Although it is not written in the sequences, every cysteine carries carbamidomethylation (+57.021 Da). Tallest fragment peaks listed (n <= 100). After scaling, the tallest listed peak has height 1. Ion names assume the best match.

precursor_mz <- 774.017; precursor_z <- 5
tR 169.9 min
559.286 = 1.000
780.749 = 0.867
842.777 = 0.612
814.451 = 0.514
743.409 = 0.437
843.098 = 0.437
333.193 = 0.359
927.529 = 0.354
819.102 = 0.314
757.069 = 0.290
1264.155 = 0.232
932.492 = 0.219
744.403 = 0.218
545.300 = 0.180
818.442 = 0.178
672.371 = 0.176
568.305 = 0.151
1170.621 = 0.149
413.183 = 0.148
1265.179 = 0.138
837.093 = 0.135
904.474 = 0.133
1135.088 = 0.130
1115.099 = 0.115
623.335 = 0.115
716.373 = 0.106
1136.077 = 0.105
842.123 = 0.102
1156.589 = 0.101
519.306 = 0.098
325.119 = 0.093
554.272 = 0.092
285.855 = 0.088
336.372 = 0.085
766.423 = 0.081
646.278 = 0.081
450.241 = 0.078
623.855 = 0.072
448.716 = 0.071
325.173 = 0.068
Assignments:
  333.19 y2
  413.18 internal PEW
  559.29 y4
  672.37 y5
  716.37 b14++
  743.41 y6
  814.45 y7
  819.10 b23+++
  842.78 b24+++
  927.53 y8
Sequences that fit:
* GEPQADAALKAEHLTDEIRPALQALATQLAALPEWK (confidence 90%)
Chemical formula: C172H277N47O54
Intensity explained: 45%
Protein's organism: Cupriavidus metallidurans
Neutral mass: 3865.049 Da

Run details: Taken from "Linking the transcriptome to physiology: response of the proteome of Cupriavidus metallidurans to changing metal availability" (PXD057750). The analysed material came from Cupriavidus metallidurans CH34. Experimental condition: medium: Tris-buffered mineral salt medium with sodium gluconate. Digested with trypsin. Run on Orbitrap Exploris 480, fragmented with HCD.